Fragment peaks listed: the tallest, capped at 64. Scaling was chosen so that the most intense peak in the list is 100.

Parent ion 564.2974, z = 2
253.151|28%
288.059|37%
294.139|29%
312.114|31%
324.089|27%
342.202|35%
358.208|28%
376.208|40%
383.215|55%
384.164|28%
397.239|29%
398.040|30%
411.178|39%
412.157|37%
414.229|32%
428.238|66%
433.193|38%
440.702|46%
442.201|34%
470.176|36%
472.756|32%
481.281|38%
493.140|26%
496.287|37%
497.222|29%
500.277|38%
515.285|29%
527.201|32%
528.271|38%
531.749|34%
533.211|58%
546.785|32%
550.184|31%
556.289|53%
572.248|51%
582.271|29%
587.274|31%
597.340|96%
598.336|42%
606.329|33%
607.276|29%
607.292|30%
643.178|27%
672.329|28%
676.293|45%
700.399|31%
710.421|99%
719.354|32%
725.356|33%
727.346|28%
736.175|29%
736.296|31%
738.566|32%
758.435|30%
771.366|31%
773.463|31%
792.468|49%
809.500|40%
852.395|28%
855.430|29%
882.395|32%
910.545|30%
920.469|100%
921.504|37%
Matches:
  GC[Carbamidomethyl]TVLTIAHR: near certain, 99%
Molecular formula: C47H82N16O14S; Precursor error: -10.2 ppm; Explained intensity: 15%; Measured neutral mass: 1126.580 Da
Peaks accounted for: {"383.215": "y_3", "597.340": "y_5", "710.421": "y_6", "792.468": "y_7-17", "809.500": "y_7", "910.545": "y_8"}

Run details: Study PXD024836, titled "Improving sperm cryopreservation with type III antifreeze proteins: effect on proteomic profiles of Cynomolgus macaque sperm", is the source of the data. Recorded for this sample: organism: Macaca fascicularis; material: sperm. Proteins were proteolysed with trypsin. Note that the instrument was timsTOF Pro.